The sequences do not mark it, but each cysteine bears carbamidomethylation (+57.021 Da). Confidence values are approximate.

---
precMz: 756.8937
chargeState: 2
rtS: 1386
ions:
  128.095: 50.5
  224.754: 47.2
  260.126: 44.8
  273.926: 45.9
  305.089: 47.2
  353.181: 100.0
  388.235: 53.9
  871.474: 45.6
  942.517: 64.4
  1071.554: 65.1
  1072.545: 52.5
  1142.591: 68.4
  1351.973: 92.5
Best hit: ELQAEANQAGIAAAR
Confidence in the match: probable
Formula: C62H105N21O23
Explained intensity: 44%
Backbone bonds with an ion: 4 of 14
Protein match: Uncharacterized protein (SMACR_04508, A0A8S8ZUT6)
Position in protein: 989-1003
Measured neutral mass: 1511.773 Da
Stretches of unproven order: E1-Q3, N7-R15
Fragment assignments: y9 (871.474), y10 (942.517), y11 (1071.554), y12 (1142.591), b3-H2O (353.181)

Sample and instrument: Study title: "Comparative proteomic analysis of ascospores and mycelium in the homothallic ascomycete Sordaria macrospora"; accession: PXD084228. The sample was sourced from Sordaria macrospora. Conditions of this sample: genotype: wild type; medium: SWG medium. Proteolytic enzyme: trypsin. The instrument was Q Exactive HF, and the fragmentation method was HCD.